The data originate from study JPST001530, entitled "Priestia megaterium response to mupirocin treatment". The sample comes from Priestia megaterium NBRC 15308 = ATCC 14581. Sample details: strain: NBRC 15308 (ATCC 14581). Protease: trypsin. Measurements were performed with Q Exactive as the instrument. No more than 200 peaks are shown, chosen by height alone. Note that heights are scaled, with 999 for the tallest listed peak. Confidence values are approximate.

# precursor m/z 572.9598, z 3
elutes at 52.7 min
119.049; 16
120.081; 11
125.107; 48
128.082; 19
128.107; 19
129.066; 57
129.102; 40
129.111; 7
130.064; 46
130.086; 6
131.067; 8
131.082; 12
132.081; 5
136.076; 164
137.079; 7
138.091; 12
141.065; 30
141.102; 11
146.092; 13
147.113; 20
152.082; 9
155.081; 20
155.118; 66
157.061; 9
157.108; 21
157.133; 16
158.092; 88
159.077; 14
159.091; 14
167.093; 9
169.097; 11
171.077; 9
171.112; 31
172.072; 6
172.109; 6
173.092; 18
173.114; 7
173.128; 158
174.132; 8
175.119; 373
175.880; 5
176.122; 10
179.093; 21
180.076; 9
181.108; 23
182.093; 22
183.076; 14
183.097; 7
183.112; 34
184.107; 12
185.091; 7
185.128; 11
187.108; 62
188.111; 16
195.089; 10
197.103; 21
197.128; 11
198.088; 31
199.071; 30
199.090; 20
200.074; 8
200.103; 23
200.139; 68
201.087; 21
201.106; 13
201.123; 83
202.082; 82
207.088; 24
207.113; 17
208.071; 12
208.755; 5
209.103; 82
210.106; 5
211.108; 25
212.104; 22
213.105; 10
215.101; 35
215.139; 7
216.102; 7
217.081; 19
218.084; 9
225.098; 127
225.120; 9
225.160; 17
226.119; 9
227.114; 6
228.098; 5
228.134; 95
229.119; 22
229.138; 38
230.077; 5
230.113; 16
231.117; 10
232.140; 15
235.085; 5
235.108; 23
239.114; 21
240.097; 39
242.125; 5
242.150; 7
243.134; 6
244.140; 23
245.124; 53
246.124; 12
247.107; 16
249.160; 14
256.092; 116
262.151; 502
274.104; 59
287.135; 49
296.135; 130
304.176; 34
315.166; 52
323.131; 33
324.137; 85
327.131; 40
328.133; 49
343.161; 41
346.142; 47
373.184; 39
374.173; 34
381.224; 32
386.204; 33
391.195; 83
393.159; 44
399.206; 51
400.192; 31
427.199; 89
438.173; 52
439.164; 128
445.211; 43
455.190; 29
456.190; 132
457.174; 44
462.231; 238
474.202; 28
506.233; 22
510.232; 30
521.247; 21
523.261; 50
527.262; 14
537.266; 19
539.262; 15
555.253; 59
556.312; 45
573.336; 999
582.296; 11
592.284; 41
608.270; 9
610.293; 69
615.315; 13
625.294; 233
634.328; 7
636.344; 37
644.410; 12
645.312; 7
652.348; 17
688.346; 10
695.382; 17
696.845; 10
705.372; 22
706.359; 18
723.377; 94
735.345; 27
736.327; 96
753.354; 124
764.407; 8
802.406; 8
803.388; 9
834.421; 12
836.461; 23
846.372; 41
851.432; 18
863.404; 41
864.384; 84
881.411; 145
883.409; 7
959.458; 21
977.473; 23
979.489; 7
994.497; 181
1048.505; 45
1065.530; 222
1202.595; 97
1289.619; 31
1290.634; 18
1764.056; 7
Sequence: LSNISHAIQQYAESR
Chance of being right: 0.99
Modifications: none
Elemental formula: C73H117N23O25
Precursor mass error: -0.9 ppm
Intensity explained: 51%
Bond coverage: 13 of 14
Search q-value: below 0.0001
Species: Priestia megaterium
Peak assignments: 136.076 immonium Y; 137.079 immonium Y isotope; 157.108 y1-H2O; 157.133 internal-AI-CO; 158.092 y1-NH3; 173.092 internal-AE-CO; 173.128 a2; 174.132 a2 isotope; 175.119 y1; 176.122 y1 isotope; 181.108 internal-HA-CO; 183.076 internal-AE-H2O; 183.112 b2-H2O; 185.128 internal-AI; 197.103 internal-SH-CO; 199.071 internal-ES-H2O; 200.074 internal-ES-H2O isotope; 200.139 internal-NI-CO; 201.087 internal-AE; 201.123 b2; 202.082 internal-SN; 207.088 internal-SH-H2O; 207.113 internal-YA-CO; 209.103 internal-HA; 210.106 internal-HA isotope; 217.081 internal-ES; 225.098 internal-SH; 228.134 internal-NI; 229.138 internal-NI isotope; 235.108 internal-YA; 242.150 internal-IQ; 244.140 y2-H2O; 245.124 y2-NH3; 262.151 y2; 296.135 internal-SHA; 315.166 b3; 373.184 y3-H2O; 391.195 y3; 462.231 y4; 608.270 y5-NH3; 625.294 y5; 634.328 b6-H2O; 645.312 y11++; 695.382 a7; 705.372 b7-H2O; 723.377 b7; 735.345 y6-H2O; 736.327 y6-NH3; 753.354 y6; 836.461 b8; 863.404 y7-H2O; 864.384 y7-NH3; 881.411 y7; 977.473 y8-NH3; 994.497 y8; 1048.505 y9-NH3; 1065.530 y9; 1202.595 y10; 1289.619 y11